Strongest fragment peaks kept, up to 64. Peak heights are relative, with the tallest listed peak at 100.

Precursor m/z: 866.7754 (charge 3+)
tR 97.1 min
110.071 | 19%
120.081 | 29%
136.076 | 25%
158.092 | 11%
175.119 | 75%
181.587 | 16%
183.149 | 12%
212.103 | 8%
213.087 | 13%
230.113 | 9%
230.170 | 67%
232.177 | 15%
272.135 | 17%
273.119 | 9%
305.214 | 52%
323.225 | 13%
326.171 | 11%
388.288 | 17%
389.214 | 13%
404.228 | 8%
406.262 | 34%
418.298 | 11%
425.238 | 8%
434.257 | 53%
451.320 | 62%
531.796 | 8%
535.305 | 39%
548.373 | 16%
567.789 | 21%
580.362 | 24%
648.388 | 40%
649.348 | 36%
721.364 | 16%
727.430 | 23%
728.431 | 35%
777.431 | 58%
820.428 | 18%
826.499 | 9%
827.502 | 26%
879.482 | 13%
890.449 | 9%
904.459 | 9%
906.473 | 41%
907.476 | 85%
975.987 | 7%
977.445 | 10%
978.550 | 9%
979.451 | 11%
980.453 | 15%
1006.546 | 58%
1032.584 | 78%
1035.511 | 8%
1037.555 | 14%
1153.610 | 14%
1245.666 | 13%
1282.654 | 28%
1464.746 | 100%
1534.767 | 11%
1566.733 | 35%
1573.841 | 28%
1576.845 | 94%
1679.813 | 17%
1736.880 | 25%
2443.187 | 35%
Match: [+304.2071]-GATDVDRN[+0.9840]GYPDLVVGAFGVDR (0.85)
Mods: a TMTpro tag on the N-terminus and deamidation on N8
Formula: C107[13C]7H177N29[15N]2O38
Monoisotopic mass: 2597.3046 Da
Precursor error: -0.1 ppm
Cleavages seen: 8 of 21
Protein: Integrin alpha-V (Itgav, P43406)
Protein positions: 440-461
Taxon: Mus musculus
Precursor neutral mass: 2597.304 Da
Annotated peaks: 120.081: imm(F); 136.076: imm(Y); 158.092: y1-NH3; 175.119: y1; 272.135: y2-H2O; 273.119: y2-NH3; 305.214: cleaved tag; 326.171: internal PDL; 389.214: y3; 425.238: internal PDLV; 567.789: b8++; 649.348: b4; 721.364: y7; 820.428: y8; 1032.584: y10; 1464.746: y14; 1566.733: b12; 1679.813: b13

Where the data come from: The material is from Mus musculus. Recorded for this sample: material: chondrocytes; extract: total protein (unenriched); fraction: 08. Proteins were subjected to digestion with trypsin. Instrument for these spectra: Orbitrap Fusion Lumos.